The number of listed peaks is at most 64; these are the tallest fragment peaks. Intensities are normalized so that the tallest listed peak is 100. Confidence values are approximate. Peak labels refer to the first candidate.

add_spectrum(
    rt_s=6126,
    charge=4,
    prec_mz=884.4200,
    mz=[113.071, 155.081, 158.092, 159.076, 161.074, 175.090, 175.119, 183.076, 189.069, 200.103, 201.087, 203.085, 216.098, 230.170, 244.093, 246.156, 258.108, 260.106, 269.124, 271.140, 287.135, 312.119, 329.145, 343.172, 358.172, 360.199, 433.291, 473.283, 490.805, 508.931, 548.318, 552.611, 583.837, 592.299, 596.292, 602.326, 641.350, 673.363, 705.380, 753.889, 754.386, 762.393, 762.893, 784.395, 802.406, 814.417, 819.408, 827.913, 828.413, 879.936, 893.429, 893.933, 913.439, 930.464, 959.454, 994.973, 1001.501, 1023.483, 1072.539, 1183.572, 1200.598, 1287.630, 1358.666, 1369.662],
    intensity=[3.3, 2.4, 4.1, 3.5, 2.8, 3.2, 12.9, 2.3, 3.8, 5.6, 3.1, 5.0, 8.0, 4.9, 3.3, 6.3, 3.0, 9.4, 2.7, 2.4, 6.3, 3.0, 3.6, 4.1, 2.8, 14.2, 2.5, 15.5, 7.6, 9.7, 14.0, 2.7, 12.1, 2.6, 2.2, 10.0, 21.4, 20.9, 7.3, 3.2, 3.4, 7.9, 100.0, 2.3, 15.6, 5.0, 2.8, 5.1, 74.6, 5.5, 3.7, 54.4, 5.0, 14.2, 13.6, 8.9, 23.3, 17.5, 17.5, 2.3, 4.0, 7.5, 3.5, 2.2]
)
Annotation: 175.119 y1 | 246.156 y2 | 360.199 y3 | 473.283 y4 | 602.326 y5 | 673.363 y6 | 802.406 y7 | 930.464 y8 | 1001.501 y9 | 1072.539 y10 | 1200.598 y11 | 1287.630 y12 | 1358.666 y13 | 433.291 b2²⁺ | 490.805 b3²⁺ | 548.318 b4²⁺ | 583.837 b5²⁺ | 641.350 b6²⁺ | 705.380 b7²⁺ | 762.893 b8²⁺ | 828.413 b9²⁺ | 893.933 b10²⁺ | 959.454 b11²⁺ | 994.973 b12²⁺ | 1023.483 b13²⁺ | 158.092 y1-NH3 | 343.172 y3-NH3 | 784.395 y7-H2O | 913.439 y8-NH3 | 1183.572 y11-NH3 | 753.889 b8-H2O²⁺ | 754.386 b8-NH3²⁺ | 819.408 b9-H2O²⁺ | 159.076 int. AS | 161.074 int. GM-CO | 175.090 int. MA-CO | 183.076 int. EA-H2O | 189.069 int. GM | 200.103 int. QA | 201.087 int. EA | 203.085 int. MA | 216.098 int. SQ | 244.093 int. QD | 258.108 int. QE | 260.106 int. MAG | 269.124 int. ASQ-H2O | 271.140 int. QAA | 287.135 int. ASQ | 329.145 int. AQE | 358.172 int. ASQA
Sequences that fit:
#1 (tmtpro)-K(tmtpro)QDDADQDMMMAGMASQAAQEAEINAR (prob. 0.99)
Modifications: a TMTpro tag on the N-terminus and a TMTpro tag on K1
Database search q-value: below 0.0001
Protein: Laminin subunit gamma-1 (LAMC1, P11047)
Residues: 1478-1504
Species: Homo sapiens
Measured neutral mass: 3533.651 Da

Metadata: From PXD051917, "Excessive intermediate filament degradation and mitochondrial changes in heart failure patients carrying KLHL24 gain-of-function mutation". The sample under study is from Homo sapiens. enzyme=trypsin. MS/MS on Orbitrap Exploris 480, fragmentation by HCD.